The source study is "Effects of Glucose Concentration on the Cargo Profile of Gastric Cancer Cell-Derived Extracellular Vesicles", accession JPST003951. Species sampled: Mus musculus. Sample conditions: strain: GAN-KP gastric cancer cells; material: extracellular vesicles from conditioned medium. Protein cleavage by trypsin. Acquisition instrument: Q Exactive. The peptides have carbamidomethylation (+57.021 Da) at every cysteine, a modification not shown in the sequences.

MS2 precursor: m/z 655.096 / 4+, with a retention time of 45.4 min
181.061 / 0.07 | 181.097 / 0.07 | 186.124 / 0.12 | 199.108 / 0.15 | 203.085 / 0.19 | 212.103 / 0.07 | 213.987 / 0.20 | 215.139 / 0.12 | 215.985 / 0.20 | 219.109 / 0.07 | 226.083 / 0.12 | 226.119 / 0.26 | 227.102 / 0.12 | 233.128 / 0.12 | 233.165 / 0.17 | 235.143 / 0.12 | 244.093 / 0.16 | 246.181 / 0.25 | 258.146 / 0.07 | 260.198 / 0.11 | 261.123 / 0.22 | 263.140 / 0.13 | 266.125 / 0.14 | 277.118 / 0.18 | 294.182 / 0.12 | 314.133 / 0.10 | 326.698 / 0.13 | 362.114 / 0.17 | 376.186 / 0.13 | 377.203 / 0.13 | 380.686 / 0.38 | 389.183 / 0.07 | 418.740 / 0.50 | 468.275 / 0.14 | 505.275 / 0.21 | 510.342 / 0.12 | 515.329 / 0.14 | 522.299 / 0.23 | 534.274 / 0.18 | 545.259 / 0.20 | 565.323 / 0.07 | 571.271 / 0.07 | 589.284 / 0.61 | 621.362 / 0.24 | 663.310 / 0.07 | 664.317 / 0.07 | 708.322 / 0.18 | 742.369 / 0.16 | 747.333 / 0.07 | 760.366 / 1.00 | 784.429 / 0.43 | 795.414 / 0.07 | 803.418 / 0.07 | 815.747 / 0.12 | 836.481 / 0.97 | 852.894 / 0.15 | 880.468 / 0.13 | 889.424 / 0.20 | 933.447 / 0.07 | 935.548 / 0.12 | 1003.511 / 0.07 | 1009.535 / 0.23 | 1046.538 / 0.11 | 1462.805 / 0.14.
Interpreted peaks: b2 = 186.124, y6(2+) = 380.686, y4 = 534.274, y5 = 663.310, y6 = 760.366, b9 = 933.447, b10 = 1046.538
Hits: {"KGSKGDCTVLKPTLMAAVPEIMDR": 0.90}
Matched intensity: 16%; Bond coverage: 6 of 23; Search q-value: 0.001; Protein match: Long-chain-fatty-acid--CoA ligase 4 (Acsl4, Q9QUJ7); Order not shown by the fragments: K1-G2, S3-V9, K11-V18, I21-R24